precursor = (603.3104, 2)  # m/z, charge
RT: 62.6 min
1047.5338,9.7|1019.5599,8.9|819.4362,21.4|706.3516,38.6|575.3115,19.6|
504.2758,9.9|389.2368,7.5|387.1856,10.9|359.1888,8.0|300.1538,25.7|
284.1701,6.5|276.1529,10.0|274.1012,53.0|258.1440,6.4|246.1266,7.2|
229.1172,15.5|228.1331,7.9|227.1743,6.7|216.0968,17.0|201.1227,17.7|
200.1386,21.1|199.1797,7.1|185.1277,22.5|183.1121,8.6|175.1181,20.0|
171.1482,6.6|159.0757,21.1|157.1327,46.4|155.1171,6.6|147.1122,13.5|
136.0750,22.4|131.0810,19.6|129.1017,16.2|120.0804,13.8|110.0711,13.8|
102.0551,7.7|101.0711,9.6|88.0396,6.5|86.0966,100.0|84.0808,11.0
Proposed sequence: SADLLMASIER - almost certain
Chemical formula: C50H88N14O18S | Monoisotopic mass: 1204.6122 Da | Intensity explained: 59% | Bonds covered: 7 of 10 | Protein's organism: Nitrospira moscoviensis | Stretches of unproven order: S1-A2, S8-E10
Peaks accounted for:
86.0966,immonium L/I
88.0396,immonium D
102.0551,immonium E
131.0810,a2
159.0757,b2
175.1181,y1
183.1121,internal SI-H2O
199.1797,internal LL-CO
201.1227,internal SI
227.1743,internal LL
229.1172,internal DL
274.1012,b3
300.1538,internal ADL
359.1888,a4
387.1856,b4
504.2758,y4
575.3115,y5
706.3516,y6
819.4362,y7

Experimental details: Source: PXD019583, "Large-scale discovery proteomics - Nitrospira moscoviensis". Source organism: Nitrospira moscoviensis. Sample conditions: run type: fraction series; strain: M-1; genome: NZ_CP011801.1; material: cells; medium: NOB mineral salts medium with nitrite; setting: membrane bioreactor, steady state; extract: soluble protein fraction, high pH reversed-phase fractionated; fraction: high pH fraction 4. The enzyme used for digestion was trypsin. Tandem mass spectra were obtained on Q Exactive.